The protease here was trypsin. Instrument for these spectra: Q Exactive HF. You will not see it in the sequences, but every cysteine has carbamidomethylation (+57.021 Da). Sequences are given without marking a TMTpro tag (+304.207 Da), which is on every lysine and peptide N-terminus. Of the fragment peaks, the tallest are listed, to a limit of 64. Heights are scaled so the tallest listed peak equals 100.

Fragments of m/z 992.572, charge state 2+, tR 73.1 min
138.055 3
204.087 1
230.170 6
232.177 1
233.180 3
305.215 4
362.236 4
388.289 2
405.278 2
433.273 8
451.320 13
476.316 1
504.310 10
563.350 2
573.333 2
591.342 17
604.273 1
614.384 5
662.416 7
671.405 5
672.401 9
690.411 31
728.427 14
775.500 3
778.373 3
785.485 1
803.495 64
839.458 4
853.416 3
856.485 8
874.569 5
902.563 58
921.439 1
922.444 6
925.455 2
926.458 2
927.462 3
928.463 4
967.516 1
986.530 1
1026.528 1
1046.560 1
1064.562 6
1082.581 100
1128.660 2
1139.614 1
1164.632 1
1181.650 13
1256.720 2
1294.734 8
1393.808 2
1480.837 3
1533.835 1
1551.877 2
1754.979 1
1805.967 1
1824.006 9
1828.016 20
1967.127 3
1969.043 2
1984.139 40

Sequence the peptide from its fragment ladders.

The precursor ion (m/z 992.572, charge 2+) has a neutral mass of 1983.129 Da.

The y series is read from the C-terminus and starts from water plus a proton (19.018):
y1 451.320: +432.302 = K(+304.21)
y2 614.384: +163.064 = Y
y3 671.405: +57.021 = G
y4 728.427: +57.022 = G
y5 856.485: +128.058 = Q
y7 1082.581: +226.096 = a gap (could be E + P, in either order)
y8 1181.650: +99.069 = V
y9 1294.734: +113.084 = L/I
y10 1393.808: +99.074 = V
y11 1480.837: +87.029 = S
y12 1551.877: +71.040 = A
Step from the final y ion to the whole peptide (MH+): 432.26 = a gap (could be Q, or A + G, after taking off the terminal +304.21, in either order)

Reading the b ions from the N-terminus, with a proton (1.007) as the start:
b1 362.236: +361.229 = G with the terminal +304.21
b2 433.273: +71.037 = A
b3 504.310: +71.037 = A
b4 591.342: +87.032 = S
b5 690.411: +99.069 = V
b6 803.495: +113.084 = L/I
b7 902.563: +99.068 = V
b9 1128.660: +226.097 = a gap (could be E + P, in either order)
b10 1256.720: +128.060 = Q
b? 1533.835: +277.115 = a gap (could be N + Y, in either order)
What is left from the last b ion to MH+ less water: 432.29 = K(+304.21)

What the steps support is GAASVLV[226.097]QGGYK; they leave the rest open. Any L could be I.

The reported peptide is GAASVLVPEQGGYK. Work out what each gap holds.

- PE: calculated 226.095, observed 226.097
The peptide's calculated mass is 1983.129 Da.

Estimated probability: 99%
Annotation:
y(1) 451.320
y(2) 614.384
y(3) 671.405
y(4) 728.427
y(5) 856.485
y(7) 1082.581
y(8) 1181.650
y(9) 1294.734
y(10) 1393.808
y(11) 1480.837
y(12) 1551.877
b(1) 362.236
b(2) 433.273
b(3) 504.310
b(4) 591.342
b(5) 690.411
b(6) 803.495
b(7) 902.563
b(9) 1128.660
b(10) 1256.720
b(13) 1533.835
y(5)-NH3 839.458
y(6)-H2O 967.516
y(7)-H2O 1064.562
y(8)-NH3 1164.632
b(4)-H2O 573.333
b(5)-H2O 672.401
b(6)-H2O 785.485
a(2) 405.278
a(3) 476.316
a(4) 563.350
a(5) 662.416
a(6) 775.500
a(7) 874.569
precursor 1984.139
intact tag 305.215